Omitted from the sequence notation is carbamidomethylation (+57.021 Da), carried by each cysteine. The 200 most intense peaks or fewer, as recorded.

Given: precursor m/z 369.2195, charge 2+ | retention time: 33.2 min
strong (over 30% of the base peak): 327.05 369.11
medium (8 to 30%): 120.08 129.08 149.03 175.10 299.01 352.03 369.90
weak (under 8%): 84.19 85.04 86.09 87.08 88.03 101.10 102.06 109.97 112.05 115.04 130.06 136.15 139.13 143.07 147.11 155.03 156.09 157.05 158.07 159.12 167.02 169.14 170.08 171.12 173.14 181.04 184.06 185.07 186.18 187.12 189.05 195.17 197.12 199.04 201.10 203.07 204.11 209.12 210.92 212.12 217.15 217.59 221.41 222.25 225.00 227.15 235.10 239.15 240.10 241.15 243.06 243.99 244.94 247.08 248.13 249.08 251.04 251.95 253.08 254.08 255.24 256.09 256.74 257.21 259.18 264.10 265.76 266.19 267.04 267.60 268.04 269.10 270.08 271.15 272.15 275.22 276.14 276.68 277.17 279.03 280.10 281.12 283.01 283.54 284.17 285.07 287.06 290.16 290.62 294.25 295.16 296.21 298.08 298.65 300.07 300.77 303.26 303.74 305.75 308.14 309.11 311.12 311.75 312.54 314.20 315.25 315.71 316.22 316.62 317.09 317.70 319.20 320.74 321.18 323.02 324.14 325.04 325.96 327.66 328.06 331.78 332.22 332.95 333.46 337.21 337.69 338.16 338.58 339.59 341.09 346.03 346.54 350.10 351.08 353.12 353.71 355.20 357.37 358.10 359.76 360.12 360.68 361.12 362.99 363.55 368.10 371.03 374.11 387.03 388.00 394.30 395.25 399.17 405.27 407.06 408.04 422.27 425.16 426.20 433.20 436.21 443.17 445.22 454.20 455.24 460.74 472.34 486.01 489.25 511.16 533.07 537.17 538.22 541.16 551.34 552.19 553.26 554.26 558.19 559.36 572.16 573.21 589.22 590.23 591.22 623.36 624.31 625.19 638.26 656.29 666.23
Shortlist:
1. VSPVAHK (99%)
Formula: C33H56N10O9 | Theoretical neutral mass: 736.4232 Da | Precursor error: +1.7 ppm | Explained intensity: 8% | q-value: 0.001 | Measured neutral mass: 736.424 Da
Peak assignments:
| m/z | ion |
|---|---|
| 129.08 | y_1-H2O |
| 147.11 | y_1 |
| 159.12 | a_2 |
| 276.14 | y_5^2+ |
| 355.20 | y_3 |
| 551.34 | y_5 |
| 360.12 | precursor-H2O^2+ |
| 109.97 | immonium H |
| 187.12 | b_2 |
| 552.19 | y_5 isotope |

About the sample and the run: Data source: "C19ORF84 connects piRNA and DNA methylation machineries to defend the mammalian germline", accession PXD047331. Source species: Mus musculus. Proteolysis was carried out with trypsin. Note that the data were acquired on Orbitrap Fusion Lumos with HCD fragmentation. MS2 resolution: low (0.5 m/z tolerance).